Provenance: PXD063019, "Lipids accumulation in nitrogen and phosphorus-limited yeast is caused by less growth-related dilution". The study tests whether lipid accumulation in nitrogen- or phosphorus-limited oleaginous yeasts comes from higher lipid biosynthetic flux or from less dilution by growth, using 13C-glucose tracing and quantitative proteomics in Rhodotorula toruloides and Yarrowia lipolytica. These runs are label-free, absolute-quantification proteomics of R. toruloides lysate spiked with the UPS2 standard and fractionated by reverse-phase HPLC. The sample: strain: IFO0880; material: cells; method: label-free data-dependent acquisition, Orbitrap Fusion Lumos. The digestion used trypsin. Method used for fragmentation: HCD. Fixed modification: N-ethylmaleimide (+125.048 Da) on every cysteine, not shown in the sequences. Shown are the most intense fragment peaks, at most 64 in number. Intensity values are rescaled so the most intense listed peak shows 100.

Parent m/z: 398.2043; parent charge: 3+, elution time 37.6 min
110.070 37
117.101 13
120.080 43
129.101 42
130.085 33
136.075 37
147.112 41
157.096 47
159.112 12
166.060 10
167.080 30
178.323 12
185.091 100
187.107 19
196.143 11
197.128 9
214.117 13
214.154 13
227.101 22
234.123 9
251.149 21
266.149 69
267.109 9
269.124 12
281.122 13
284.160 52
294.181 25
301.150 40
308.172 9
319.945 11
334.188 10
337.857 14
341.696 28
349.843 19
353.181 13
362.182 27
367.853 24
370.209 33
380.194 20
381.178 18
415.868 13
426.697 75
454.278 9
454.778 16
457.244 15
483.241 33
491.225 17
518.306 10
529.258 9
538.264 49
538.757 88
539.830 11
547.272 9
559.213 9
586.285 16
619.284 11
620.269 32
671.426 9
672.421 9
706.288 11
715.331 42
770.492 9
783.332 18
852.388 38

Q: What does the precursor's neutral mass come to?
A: That works out to 1191.591 Da: (m/z − 1.00728) × 3.

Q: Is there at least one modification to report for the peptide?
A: No modification to report.

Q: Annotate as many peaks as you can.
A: y1+ +K (147.112) | y2+ +F (294.181) | y3+ +Y (457.244) | y4+ +E (586.285) | y5+ +E (715.331) | y6+ +H (852.388) | y6++ (426.697) | y7++ +L (483.241) | y8++ +Q (547.272) | y1-H2O+ (129.101) | y1-NH3+ (130.085) | y8-H2O++ (538.264) | y8-NH3++ (538.757) | LHE-H2O internal (362.182) | LHE internal (380.194) | HEEY internal (559.213) | imm H (110.070) | imm F (120.080) | imm Y (136.075)

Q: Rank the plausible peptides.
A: VQLHEEYFK (0.99)